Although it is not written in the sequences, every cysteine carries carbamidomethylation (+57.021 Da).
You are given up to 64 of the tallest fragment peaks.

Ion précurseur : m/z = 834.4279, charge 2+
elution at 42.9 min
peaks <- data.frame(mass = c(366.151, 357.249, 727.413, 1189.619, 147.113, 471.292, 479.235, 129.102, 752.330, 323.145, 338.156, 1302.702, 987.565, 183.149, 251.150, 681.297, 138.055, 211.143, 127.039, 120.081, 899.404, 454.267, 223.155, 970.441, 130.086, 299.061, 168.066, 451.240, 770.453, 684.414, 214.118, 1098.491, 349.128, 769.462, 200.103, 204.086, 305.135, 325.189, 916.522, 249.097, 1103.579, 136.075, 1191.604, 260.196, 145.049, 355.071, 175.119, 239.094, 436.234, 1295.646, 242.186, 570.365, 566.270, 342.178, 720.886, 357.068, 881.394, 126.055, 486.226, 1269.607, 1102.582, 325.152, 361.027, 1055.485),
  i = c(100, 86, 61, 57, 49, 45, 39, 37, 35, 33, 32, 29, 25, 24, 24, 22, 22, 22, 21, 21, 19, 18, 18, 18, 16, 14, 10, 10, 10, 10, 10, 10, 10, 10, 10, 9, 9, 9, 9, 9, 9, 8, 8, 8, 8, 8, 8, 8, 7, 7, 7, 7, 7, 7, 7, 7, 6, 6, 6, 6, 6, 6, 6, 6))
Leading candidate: [+43.0058]-GQHLSDAFAQVNPLK (confidence 99%)
Mods: carbamylation on the N-terminus
Elemental formula: C73H114N22O23
Monoisotopic mass: 1666.8427 Da
Precursor error: -0.9 ppm
Matched intensity: 72%
Protein match: Glutathione S-transferase theta-1 (GSTT1, P30711)
Organism: Homo sapiens
Order taken from the database: G1-H3
Labelled peaks: immonium F (120.081); y1-H2O (129.102); y1-NH3 (130.086); y1 (147.113); internal-PL-CO (183.149); internal-AQ (200.103); internal-PL (211.143); internal-VN (214.118); internal-HL-CO (223.155); y2-H2O (242.186); internal-HL (251.150); y2 (260.196); internal-NPL (325.189); a3 (338.156); internal-QVN (342.178); b3-NH3 (349.128); y3 (357.249); b3 (366.151); a4 (451.240); y4-NH3 (454.267); y4 (471.292); b4 (479.235); b5 (566.270); y5 (570.365); b6 (681.297); b7 (752.330); y7 (769.462); b8-H2O (881.394); b8 (899.404); y8 (916.522); b9 (970.441); y9 (987.565); b10 (1098.491); y10 (1102.582); y11 (1189.619); y12 (1302.702)

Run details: Species: Homo sapiens. Conditions of this sample: material: lung tissue; clinical group: adjacent non-tumor lung; method: label-free LC-MS/MS, Q Exactive, basic reversed-phase fractionation; fraction: bRPLC fraction 07. The protease used was trypsin. Fragmentation by HCD.